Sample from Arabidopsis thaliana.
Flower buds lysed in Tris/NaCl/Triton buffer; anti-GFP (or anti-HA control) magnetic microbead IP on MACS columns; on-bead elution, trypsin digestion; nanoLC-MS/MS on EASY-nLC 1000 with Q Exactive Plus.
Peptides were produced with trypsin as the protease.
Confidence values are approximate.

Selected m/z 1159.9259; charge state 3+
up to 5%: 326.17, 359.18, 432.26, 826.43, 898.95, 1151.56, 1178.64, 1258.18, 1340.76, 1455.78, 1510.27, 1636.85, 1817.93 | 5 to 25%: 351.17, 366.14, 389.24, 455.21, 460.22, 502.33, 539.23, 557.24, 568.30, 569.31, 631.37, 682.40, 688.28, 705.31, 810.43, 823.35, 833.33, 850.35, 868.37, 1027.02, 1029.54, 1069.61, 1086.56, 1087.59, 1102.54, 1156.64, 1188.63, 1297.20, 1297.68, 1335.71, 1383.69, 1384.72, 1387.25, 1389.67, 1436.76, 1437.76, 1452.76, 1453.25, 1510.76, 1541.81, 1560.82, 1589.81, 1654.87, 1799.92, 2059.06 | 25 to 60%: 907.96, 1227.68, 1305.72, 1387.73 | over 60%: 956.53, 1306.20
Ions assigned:
mz,ion
956.53,y8
1305.72,y25++
1227.68,y11
557.24,b6-NH3
1156.64,y10
850.35,b8-H2O
1387.25,y26++
1069.61,y9
455.21,internal PVEE
568.30,internal PVEEL
1541.81,y14
1437.76,y13-NH3
688.28,b7-NH3
868.37,b8
1453.25,y27++ isotope
705.31,b7
1029.54,y19++
389.24,y3
1297.20,y25-NH3++
460.22,b5
631.37,y5
502.33,y4
1452.76,y27++
1340.76,y12
326.17,internal PVE
359.18,b4
What it could be:
  LGMGTNMYPSAALLGTDKDSNIASIPVEELIEK	90%
Modifications: none
Precursor mass error: +4.0 ppm
Share of listed intensity explained: 45%
Cleavages seen: 15 of 32
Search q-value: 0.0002
Measured neutral mass: 3476.756 Da